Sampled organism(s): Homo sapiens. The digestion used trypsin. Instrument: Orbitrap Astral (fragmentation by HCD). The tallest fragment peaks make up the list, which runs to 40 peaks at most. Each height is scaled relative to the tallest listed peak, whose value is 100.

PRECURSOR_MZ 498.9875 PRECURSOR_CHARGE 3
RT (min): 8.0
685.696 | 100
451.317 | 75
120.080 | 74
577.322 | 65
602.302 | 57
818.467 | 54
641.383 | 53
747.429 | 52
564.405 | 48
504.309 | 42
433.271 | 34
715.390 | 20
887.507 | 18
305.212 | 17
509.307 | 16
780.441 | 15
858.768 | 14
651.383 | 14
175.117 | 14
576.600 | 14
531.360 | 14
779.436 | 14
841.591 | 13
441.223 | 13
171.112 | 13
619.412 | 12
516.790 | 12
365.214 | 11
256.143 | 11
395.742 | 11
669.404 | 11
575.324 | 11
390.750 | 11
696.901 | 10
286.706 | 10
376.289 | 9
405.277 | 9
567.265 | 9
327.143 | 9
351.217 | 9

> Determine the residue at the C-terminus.
K (lysine).

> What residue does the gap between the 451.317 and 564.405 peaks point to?
For a gap of 113.088, the match is leucine or isoleucine (L/I), with residue mass 113.084.

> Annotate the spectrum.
{"y1 +K(tmtpro)": 451.317, "y2 +I": 564.405, "b3 +(tmtpro)-TGN": 577.322, "b5 +LG": 747.429, "b6 +A": 818.467, "tag ion": 305.212}

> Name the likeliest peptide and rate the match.
  (tmtpro)-TGNLGALIK(tmtpro) | 0.99